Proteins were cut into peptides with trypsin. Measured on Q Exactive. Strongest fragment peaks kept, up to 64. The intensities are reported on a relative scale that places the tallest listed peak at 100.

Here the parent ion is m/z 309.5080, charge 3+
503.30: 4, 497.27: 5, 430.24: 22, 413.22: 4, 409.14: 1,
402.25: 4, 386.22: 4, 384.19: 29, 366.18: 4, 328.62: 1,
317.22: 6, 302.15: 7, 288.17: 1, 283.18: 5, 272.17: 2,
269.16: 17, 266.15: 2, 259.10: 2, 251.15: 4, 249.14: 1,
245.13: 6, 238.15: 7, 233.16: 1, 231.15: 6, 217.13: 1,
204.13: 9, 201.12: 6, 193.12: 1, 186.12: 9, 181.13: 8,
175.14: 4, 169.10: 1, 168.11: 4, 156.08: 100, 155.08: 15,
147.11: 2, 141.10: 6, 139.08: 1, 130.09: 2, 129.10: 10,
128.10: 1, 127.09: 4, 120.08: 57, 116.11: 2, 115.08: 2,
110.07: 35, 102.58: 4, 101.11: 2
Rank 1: KGPFIDLH
Reliability: firm, 99%
Calculated monoisotopic mass: 925.5022 Da
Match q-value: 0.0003
Measured neutral mass: 925.502 Da
Termini: one end was not made by the enzyme
Order taken from the database: K1-G2
Annotated peaks: {"y1 +H": 156.08, "y2 +L": 269.16, "y3 +D": 384.19, "y4 +I": 497.27, "y4^2+": 249.14, "b2 +KG": 186.12, "b3 +P": 283.18, "b4 +F": 430.24, "b7^2+ +IDL": 386.22, "y2-H2O": 251.15, "y3-H2O": 366.18, "b2-H2O": 168.11, "b2-NH3": 169.10, "b3-NH3": 266.15, "b4-NH3": 413.22, "a1": 101.11, "a4": 402.25, "internal GP-CO": 127.09, "internal GP": 155.08, "internal PF-CO": 217.13, "internal PF": 245.13, "internal GPF": 302.15, "immonium H": 110.07, "immonium F": 120.08}